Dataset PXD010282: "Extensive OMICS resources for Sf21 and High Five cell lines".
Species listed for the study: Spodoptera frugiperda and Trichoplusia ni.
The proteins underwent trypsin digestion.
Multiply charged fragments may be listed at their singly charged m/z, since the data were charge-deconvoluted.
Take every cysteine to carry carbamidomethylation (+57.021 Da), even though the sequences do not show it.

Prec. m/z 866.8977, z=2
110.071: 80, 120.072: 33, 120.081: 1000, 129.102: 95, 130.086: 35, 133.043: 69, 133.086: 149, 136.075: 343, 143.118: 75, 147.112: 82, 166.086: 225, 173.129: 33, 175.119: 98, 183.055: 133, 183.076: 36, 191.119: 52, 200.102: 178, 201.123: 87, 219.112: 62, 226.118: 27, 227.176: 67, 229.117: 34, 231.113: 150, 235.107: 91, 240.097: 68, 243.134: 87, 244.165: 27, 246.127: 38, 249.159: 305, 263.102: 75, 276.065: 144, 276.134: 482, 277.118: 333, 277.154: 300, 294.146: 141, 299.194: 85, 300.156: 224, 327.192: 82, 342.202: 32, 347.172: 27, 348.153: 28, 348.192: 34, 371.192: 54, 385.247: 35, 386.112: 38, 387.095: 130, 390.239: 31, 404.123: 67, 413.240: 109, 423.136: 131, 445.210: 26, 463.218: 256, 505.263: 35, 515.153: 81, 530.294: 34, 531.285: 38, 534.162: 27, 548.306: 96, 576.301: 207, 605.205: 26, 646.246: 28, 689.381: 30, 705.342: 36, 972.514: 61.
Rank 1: YLADILEQCDFAQF
Certainty: 0.99
Theoretical neutral mass: 1731.7814 Da
Precursor error: -0.3 ppm
Matched intensity: 74%
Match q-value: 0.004
Neutral mass: 1731.781 Da
Termini: one end was not made by the enzyme
Interpreted peaks:
Imm-F 120.081
Imm-C(cam) 133.043
Imm-Y 136.075
y1 166.086
int(FA-CO) 191.119
int(AQ) 200.102
int(DI-CO) 201.123
int(FA) 219.112
int(IL) 227.176
int(DI) 229.117
int(DF-CO) 235.107
int(LE) 243.134
a2 249.159
int(DF) 263.102
int(CD) 276.065
y2-H2O 276.134
y2-NH3 277.118
b2 277.154
y2 294.146
int(LAD) 300.156
int(DIL) 342.202
y3-H2O 347.172
y3-NH3 348.153
b3 348.192
int(LEQ) 371.192
int(QCD) 404.123
int(LADI) 413.240
int(CDF) 423.136
b4-H2O 445.210
b4 463.218
a5 548.306
b5 576.301
b6 689.381